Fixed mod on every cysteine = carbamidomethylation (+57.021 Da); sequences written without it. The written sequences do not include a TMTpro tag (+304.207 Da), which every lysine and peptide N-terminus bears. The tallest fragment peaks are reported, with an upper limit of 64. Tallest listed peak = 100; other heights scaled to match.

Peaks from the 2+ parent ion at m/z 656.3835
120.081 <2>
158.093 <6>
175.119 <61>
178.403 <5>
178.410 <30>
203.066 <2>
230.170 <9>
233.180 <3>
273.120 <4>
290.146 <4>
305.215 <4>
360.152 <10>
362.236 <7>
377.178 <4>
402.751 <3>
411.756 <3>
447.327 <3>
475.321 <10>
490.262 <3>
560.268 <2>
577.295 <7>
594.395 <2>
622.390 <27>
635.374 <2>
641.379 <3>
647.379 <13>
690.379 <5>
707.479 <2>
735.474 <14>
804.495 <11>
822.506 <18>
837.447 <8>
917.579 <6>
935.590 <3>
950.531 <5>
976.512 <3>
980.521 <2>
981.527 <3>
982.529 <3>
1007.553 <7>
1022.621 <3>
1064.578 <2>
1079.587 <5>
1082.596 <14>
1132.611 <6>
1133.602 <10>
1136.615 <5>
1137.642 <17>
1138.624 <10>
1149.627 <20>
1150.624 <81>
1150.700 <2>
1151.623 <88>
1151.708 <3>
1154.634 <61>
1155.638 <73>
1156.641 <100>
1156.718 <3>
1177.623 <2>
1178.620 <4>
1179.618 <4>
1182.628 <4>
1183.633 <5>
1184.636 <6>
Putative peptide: GLFISISDR
Certainty: 0.99
Modifications: only the fixed ones
Error: +0.4 ppm
Protein: NAD-dependent malic enzyme, mitochondrial (ME2, P23368)
Measured neutral mass: 1310.752 Da
Annotation:
175.119 y1+
622.390 b3+
822.506 b5+
1137.642 b8+
735.474 b4+
647.379 p-H2O++
804.495 b5-H2O+
475.321 b2+
360.152 y3-NH3+
837.447 y7+
577.295 y5+
362.236 b1+
158.093 y1-NH3+
917.579 b6-H2O+
690.379 y6+
950.531 y8+
377.178 y3+
273.120 y2-NH3+
305.215 intact tag
290.146 y2+
935.590 b6+
447.327 a2+
1022.621 b7+
490.262 y4+
594.395 a3+
120.081 imm(F)
707.479 a4+
560.268 y5-NH3+

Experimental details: The sample was sourced from Homo sapiens. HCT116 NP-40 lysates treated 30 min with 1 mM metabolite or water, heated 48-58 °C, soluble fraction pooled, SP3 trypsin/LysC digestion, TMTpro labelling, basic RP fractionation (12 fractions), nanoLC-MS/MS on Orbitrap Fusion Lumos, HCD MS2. Sample details: strain: HCT116; material: cell lysate; extract: soluble fraction after 48-58 °C heat gradient; multiplexed treatments: water control, O-acetyl-ADP-ribose, ADP-ribose, nicotinamide, NAD, AMP (1 mM each). Enzyme: trypsin. Note that the data were acquired on Orbitrap Fusion Lumos with HCD fragmentation.